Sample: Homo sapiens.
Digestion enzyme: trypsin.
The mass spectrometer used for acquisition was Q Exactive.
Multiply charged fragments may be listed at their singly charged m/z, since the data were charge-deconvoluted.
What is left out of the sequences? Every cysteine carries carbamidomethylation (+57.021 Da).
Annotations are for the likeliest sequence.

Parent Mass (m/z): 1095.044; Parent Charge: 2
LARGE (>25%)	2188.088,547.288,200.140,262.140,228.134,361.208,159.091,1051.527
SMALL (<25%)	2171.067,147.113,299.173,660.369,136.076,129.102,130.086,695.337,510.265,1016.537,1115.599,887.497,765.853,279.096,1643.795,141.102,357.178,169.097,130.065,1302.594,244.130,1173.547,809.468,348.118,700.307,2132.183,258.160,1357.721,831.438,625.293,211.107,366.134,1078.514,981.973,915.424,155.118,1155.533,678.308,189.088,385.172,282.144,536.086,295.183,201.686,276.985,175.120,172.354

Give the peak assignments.
| m/z | ion |
|---|---|
| 147.113 | y1 |
| 262.140 | y2 |
| 361.208 | y3 |
| 547.288 | y4 |
| 660.369 | y5 |
| 887.497 | y7 |
| 1016.537 | y8 |
| 1115.599 | y9 |
| 1357.721 | y11 |
| 228.134 | b2 |
| 299.173 | b3 |
| 1173.547 | b11 |
| 1302.594 | b12 |
| 129.102 | y1-H2O |
| 130.086 | y1-NH3 |
| 244.130 | y2-H2O |
| 1643.795 | y14-NH3 |
| 211.107 | b2-NH3 |
| 282.144 | b3-NH3 |
| 1155.533 | b11-H2O |
| 700.307 | b13-NH3 2+ |
| 200.140 | a2 |
| 357.178 | int ENL |
| 159.091 | imm. W |

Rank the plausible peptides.
NLADDSSENKVENLLWVDK
Match confidence: very high

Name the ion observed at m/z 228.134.
Identity of m/z 228.134: b2 - the first 2 residues (NL), charge 1+.

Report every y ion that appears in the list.
y1, y2, y3, y4, y5, y7, y8, y9 and y11.